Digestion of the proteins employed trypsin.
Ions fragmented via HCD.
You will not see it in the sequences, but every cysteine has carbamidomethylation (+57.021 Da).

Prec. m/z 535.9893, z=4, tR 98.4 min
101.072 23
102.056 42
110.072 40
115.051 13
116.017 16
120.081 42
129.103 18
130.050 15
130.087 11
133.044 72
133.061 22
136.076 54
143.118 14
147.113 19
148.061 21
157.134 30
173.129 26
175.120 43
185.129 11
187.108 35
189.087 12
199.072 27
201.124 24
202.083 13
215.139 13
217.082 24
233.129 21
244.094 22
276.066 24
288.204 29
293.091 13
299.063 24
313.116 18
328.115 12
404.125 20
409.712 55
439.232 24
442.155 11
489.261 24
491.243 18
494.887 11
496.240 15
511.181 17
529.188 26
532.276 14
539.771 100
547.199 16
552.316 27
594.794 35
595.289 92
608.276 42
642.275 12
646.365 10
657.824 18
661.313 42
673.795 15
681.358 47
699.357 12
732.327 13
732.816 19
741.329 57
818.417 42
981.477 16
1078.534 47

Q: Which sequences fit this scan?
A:
1. GGSEESLCDQPYHEIYTR - 99%

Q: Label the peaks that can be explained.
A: 175.120 y1 +R; 439.232 y3 +YT; 552.316 y4 +I; 681.358 y5 +E; 818.417 y6 +H; 409.712 y6²⁺; 981.477 y7 +Y; 491.243 y7²⁺; 1078.534 y8 +P; 539.771 y8²⁺; 661.313 y10²⁺ +DQ; 741.329 y11²⁺ +C; 115.051 b2 +GG; 202.083 b3 +S; 547.199 b6 +EES; 594.794 y9-H2O²⁺; 595.289 y9-NH3²⁺; 732.327 y11-H2O²⁺; 732.816 y11-NH3²⁺; 313.116 b4-H2O; 442.155 b5-H2O; 529.188 b6-H2O; 642.275 b7-H2O; 173.129 internal SL-CO; 189.087 internal SE-CO; 199.072 internal SE-H2O; 201.124 internal SL; 217.082 internal SE; 244.094 internal DQ; 276.066 internal CD; 404.125 internal CDQ; 101.072 Q immonium; 102.056 E immonium; 110.072 H immonium; 133.044 C(cam) immonium; 136.076 Y immonium